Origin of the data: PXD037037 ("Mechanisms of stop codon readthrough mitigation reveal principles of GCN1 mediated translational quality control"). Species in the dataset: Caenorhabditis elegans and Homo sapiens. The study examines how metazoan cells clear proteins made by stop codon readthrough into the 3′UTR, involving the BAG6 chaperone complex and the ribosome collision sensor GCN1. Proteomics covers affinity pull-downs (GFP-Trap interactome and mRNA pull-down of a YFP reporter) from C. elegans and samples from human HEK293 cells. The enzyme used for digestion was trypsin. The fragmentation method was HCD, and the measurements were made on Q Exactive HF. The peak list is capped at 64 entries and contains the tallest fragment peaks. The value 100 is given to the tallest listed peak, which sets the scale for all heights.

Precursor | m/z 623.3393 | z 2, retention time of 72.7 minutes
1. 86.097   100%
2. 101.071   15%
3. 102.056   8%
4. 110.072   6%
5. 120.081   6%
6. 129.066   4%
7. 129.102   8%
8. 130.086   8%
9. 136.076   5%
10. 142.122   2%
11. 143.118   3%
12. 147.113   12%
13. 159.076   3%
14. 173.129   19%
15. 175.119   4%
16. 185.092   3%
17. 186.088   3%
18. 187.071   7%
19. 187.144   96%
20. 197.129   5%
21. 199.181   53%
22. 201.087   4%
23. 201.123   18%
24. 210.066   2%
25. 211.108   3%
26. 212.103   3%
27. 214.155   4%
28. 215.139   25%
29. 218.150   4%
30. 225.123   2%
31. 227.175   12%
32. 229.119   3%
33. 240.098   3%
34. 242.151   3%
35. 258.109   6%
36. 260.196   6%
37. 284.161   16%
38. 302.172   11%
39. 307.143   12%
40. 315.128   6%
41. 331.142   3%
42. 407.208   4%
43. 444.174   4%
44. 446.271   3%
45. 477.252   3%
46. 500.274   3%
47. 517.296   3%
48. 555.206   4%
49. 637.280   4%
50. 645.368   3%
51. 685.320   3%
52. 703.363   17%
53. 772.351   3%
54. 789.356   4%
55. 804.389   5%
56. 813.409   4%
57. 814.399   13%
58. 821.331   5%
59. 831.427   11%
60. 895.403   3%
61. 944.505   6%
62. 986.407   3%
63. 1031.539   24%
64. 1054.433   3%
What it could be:
* TLSIQGEQELK (very strong, 99%)
Chemical formula: C53H92N14O20
Mass error: +2.3 ppm
Share of listed intensity explained: 72%
Backbone bonds with an ion: 7 of 10
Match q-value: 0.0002
Neutral mass: 1244.664 Da
Matched peaks: 147.113 = y1 +K, 260.196 = y2 +L, 517.296 = y4 +QE, 703.363 = y6 +GE, 831.427 = y7 +Q, 944.505 = y8 +I, 1031.539 = y9 +S, 215.139 = b2 +TL, 302.172 = b3 +S, 129.102 = y1-18, 130.086 = y1-17, 500.274 = y4-17, 813.409 = y7-18, 814.399 = y7-17, 407.208 = y7-18^2+, 197.129 = b2-18, 284.161 = b3-18, 187.144 = a2, 159.076 = internal-GE-28, 173.129 = internal-LS-28, 186.088 = internal-QG, 187.071 = internal-GE, 201.123 = internal-LS, 214.155 = internal-IQ-28, 240.098 = internal-EQ-18, 242.151 = internal-IQ, 258.109 = internal-EQ, 315.128 = internal-QGE, 444.174 = internal-GEQE, 86.097 = immonium L/I, 101.071 = immonium Q, 102.056 = immonium E